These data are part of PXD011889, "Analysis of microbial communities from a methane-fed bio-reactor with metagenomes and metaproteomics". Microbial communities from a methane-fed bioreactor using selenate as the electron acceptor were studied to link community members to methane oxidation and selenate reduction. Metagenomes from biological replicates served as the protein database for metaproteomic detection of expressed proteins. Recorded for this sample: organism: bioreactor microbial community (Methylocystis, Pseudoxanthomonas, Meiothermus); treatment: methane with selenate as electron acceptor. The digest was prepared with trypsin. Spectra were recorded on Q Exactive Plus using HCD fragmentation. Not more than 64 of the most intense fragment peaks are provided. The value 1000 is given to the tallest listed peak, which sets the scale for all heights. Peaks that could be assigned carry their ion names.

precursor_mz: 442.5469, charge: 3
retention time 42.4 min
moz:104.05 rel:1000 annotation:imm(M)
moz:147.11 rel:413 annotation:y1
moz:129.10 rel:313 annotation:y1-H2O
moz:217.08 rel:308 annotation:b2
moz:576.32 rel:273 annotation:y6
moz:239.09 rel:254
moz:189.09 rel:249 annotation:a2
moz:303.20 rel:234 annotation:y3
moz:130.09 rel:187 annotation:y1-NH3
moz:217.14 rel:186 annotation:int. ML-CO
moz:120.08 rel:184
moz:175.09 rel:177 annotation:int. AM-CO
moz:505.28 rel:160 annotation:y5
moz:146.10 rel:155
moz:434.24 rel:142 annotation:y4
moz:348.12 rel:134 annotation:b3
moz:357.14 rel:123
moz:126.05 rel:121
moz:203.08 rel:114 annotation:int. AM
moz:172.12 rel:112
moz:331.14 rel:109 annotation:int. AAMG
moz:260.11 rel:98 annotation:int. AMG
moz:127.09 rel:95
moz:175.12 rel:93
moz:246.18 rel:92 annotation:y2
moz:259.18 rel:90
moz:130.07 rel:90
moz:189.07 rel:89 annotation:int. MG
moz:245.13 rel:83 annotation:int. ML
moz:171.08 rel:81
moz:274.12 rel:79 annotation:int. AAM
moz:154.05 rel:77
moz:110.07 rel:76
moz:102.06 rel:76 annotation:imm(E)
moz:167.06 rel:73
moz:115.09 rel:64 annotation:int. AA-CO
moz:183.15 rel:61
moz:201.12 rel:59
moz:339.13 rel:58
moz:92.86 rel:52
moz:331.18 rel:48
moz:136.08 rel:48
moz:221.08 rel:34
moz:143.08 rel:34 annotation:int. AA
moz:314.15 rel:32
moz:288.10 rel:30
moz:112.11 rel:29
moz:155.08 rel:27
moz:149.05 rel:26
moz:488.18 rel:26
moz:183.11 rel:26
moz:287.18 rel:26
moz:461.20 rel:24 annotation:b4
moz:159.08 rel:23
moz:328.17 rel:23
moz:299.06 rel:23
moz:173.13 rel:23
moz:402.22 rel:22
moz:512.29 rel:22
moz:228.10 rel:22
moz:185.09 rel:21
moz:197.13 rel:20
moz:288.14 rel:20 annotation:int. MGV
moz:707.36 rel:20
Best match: SEMLAAM(ox)AAMGVK
Confidence in the match: 95%
Molecular formula: C54H96N14O18S3
Monoisotopic mass: 1324.6189 Da
Precursor error: -0.0 ppm
Protein match: Glutamine synthetase (glnA, A0A9W6GT21)
Residues whose order the peaks leave open: S1-E2, A5-M7